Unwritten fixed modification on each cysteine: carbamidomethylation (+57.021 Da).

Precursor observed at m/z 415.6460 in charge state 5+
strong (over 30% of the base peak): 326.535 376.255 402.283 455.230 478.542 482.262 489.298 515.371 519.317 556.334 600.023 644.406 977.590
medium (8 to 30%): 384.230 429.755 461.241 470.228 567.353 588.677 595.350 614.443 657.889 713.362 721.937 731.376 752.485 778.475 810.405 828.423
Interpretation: YLNQLKLSHPEHVLVKR
Estimated probability: 99%
Calculated monoisotopic mass: 2073.1847 Da
Matched intensity: 55%
Cleavages seen: 9 of 16
Protein match: Coatomer subunit epsilon-1 (At1g30630, Q9SA78)
Protein positions: 260-276
Species: Arabidopsis thaliana
Neutral mass: 2073.194 Da
Order taken from the database: Y1-L2, N3-Q4, L7-H9, P10-E11, V15-R17
Annotated peaks: 326.535 -> y8+++, 376.255 -> y6++, 402.283 -> y3, 489.298 -> y8++, 515.371 -> y4, 519.317 -> y13+++, 600.023 -> y15+++, 614.443 -> y5, 657.889 -> y11++, 721.937 -> y12++, 778.475 -> y13++, 977.590 -> y8

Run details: Source species: Arabidopsis thaliana. Sample details: material: rosette leaf, StrepTactin affinity eluate. Proteins were subjected to digestion with trypsin. Instrument for these spectra: Q Exactive.